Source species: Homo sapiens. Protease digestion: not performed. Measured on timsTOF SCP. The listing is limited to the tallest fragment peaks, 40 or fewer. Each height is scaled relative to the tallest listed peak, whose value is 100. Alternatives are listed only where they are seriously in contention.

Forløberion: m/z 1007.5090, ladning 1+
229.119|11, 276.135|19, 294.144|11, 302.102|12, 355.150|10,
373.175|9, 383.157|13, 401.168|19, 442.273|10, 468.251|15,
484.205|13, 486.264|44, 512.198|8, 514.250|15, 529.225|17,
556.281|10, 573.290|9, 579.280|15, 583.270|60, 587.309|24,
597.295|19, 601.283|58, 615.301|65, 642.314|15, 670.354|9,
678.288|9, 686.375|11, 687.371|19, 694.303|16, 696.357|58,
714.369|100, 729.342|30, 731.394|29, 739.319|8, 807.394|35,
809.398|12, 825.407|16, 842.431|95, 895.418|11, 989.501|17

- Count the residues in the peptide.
  It contains 9 residues.

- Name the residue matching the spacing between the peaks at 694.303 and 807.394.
  Peak-to-peak difference 113.091; matches leucine or isoleucine (L/I), residue mass 113.084.

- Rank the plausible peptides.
  ISIGDEVQF, 99%

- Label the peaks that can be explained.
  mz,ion
714.369,b7
842.431,b8
615.301,b6
696.357,b7-H2O
486.264,b5
807.394,y7
587.309,a6
276.135,y2-H2O
597.295,b6-H2O
401.168,int GDEV
989.501,precursor-H2O
825.407,b8-NH3
694.303,y6
468.251,b5-H2O
302.102,int GDE
294.144,y2
229.119,int EV
686.375,a7
373.175,int SIGD

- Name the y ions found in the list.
  y2, y6 and y7.